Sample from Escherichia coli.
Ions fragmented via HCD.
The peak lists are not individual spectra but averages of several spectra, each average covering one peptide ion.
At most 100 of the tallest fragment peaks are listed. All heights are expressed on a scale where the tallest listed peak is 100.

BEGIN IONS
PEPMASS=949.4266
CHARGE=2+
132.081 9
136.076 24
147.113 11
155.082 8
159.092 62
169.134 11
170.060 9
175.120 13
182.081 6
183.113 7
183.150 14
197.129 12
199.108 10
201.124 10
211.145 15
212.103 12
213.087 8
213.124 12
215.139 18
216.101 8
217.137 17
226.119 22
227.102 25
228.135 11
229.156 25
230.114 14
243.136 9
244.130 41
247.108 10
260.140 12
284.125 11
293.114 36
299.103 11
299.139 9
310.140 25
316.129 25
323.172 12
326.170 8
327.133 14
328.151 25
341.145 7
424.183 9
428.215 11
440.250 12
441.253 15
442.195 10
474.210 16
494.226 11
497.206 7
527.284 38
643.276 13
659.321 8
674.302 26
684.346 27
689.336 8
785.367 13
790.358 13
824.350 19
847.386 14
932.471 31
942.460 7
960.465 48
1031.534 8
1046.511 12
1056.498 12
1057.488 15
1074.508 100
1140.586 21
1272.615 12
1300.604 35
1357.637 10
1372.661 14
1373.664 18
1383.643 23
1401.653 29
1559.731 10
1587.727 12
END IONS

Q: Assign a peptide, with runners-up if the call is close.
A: EIMREMGINPETWEY
Estimated probability: 0.99

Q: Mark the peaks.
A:
182.081 → y(1)
497.206 → y(3)
824.350 → y(6)
243.136 → b(2)
659.321 → b(5)
790.358 → b(6)
847.386 → b(7)
960.465 → b(8)
1074.508 → b(9)
1300.604 → b(11)
1401.653 → b(12)
1587.727 → b(13)
293.114 → y(2)-H2O
942.460 → b(8)-H2O
1056.498 → b(9)-H2O
1057.488 → b(9)-NH3
1383.643 → b(12)-H2O
785.367 → b(13)-H2O²⁺
215.139 → a(2)
932.471 → a(8)
1046.511 → a(9)
1272.615 → a(11)
1373.664 → a(12)
1559.731 → a(13)
310.140 → int. PET-H2O
328.151 → int. PET
341.145 → int. NPE
442.195 → int. NPET
474.210 → int. REMG
643.276 → int. PETWE
136.076 → Imm-Y
159.092 → Imm-W

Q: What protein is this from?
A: Met repressor (metJ, P0A8U6), residues 91 to 105.

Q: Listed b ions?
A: b2, b5, b6, b7, b8, b9, b11, b12 and b13.

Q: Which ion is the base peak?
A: The ion b(9) accounts for m/z 1074.508: the first 9 residues (EIMREMGIN), charge 1+.

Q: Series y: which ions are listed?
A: y1, y3 and y6.